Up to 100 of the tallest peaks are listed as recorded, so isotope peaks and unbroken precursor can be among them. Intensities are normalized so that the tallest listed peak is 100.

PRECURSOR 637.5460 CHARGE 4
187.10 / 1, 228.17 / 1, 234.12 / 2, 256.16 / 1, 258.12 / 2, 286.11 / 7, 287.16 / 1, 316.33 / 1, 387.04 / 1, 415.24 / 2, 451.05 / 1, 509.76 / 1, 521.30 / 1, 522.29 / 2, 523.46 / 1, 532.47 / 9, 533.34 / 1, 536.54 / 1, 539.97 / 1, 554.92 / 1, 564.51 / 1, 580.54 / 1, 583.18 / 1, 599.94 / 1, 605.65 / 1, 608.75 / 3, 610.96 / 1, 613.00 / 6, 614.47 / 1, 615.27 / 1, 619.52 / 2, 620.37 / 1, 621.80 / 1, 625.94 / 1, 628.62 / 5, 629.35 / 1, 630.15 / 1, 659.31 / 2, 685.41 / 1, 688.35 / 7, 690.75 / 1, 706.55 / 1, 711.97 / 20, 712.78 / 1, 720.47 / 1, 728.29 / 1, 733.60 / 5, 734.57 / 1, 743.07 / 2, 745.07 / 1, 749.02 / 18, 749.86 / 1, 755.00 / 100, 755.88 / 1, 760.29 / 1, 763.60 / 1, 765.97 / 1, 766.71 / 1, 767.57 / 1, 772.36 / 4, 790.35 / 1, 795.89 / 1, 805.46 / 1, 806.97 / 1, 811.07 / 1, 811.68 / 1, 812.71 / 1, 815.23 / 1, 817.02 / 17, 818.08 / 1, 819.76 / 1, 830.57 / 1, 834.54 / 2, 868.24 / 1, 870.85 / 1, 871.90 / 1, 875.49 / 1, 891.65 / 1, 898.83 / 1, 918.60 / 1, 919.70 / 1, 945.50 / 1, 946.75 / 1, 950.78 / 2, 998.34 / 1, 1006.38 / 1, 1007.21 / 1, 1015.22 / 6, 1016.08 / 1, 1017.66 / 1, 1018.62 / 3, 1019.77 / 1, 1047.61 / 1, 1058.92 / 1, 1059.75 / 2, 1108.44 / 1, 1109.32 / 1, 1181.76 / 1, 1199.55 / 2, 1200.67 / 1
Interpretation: VWEASGHLNNFNDPM[Oxidation]IDNKDSK (confident)
PTMs: oxidation on M15; Backbone bonds with an ion: 5 of 21; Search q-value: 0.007; Taxon: Staphylococcus aureus; Residues whose order the peaks leave open: E3-S5, G6-F11, N12-D13, P14-K22
What each peak is: a(2) 258.12 | b(2) 286.11 | y(9)²⁺ 532.47 | b(11)-H2O²⁺ 619.52 | b(11)²⁺ 628.62 | y(17)³⁺ 659.31 | y(19)³⁺ or y(12)-NH3²⁺ 711.97 | b(13)²⁺ 743.07 | y(20)³⁺ 755.00 | y(21)³⁺ 817.02

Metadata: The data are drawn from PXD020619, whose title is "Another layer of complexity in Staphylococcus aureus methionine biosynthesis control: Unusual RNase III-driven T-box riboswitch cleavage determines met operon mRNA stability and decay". Organism of origin: Staphylococcus aureus subsp. aureus str. Newman. Experimental condition: strain: Newman; material: cells; medium: chemically defined medium without methionine; treatment: methionine addition after methionine deprivation; dose: 10 mM methionine; time: 60 min after methionine addition; method: Orbitrap Elite, label-free. Protease used: trypsin. The method of fragmentation was CID. Fragments were measured at unit resolution, so match them within 0.5 m/z.